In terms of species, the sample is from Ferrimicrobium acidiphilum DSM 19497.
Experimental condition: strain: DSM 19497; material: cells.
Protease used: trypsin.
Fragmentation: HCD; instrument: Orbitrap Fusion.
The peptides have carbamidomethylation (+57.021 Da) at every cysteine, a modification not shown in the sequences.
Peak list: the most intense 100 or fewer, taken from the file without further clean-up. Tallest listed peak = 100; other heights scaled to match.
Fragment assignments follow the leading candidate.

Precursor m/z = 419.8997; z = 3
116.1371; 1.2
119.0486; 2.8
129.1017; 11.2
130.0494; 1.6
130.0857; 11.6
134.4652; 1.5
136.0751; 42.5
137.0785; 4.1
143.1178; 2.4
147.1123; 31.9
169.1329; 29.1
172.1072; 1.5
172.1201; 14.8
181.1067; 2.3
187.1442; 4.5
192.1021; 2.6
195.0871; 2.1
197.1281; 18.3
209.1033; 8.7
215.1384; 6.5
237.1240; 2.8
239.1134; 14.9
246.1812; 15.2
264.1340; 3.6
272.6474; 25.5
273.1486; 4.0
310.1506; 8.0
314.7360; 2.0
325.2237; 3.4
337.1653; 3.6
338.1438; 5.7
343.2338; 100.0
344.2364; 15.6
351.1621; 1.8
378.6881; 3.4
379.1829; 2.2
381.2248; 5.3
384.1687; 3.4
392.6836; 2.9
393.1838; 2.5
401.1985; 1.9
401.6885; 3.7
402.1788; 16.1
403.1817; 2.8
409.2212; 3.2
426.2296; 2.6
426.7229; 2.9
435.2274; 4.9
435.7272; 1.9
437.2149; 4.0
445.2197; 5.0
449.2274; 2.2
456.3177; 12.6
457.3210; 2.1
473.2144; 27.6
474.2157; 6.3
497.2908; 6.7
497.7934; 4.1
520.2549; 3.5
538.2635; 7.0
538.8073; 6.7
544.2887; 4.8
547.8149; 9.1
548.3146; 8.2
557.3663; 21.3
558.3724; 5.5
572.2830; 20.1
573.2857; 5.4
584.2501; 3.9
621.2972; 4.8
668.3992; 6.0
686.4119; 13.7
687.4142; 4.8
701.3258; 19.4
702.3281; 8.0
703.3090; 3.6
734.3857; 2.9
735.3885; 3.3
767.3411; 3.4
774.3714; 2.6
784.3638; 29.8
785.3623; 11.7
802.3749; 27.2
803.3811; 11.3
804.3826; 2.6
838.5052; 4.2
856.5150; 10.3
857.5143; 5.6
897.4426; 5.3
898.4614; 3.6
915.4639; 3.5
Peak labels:
147.11,y1+
246.18,y2+
343.23,y3+
172.12,y3++
456.32,y4+
557.37,y5+
686.41,y6+
856.52,y8+
497.29,y9++
547.81,y10++
402.18,b3+
473.21,b4+
572.28,b5+
701.33,b6+
802.37,b7+
401.69,b7++
915.46,b8+
129.10,y1-H2O+
130.09,y1-NH3+
325.22,y3-H2O+
668.40,y6-H2O+
838.51,y8-H2O+
538.81,y10-H2O++
384.17,b3-H2O+
784.36,b7-H2O+
392.68,b7-H2O++
897.44,b8-H2O+
449.23,b8-H2O++
237.12,a2+
445.22,a4+
544.29,a5+
169.13,PV-CO internal
181.11,HA-CO internal
187.14,TL-CO internal
197.13,PV internal
209.10,HA internal
215.14,TL internal
239.11,TH internal
310.15,THA internal
409.22,THAV internal
437.21,HAVE internal
136.08,Imm-Y
137.08,Imm-Y iso1
344.24,y3+ iso1
393.18,b7-H2O++ iso1
403.18,b3+ iso1
457.32,y4+ iso1
474.22,b4+ iso1
497.79,y9++ iso1
548.31,y10++ iso1
558.37,y5+ iso1
573.29,b5+ iso1
687.41,y6+ iso1
702.33,b6+ iso1
785.36,b7-H2O+ iso1
803.38,b7+ iso1
804.38,b7+ iso2
857.51,y8+ iso1
Call: YTHAVETLPVK (very high)
Precursor mass error: +0.6 ppm
Matched intensity: 85%
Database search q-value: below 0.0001
Source protein: Foldase protein PrsA (prsA, A0A0D8FUV8)
Position in protein: 233-243
Species: Ferrimicrobium acidiphilum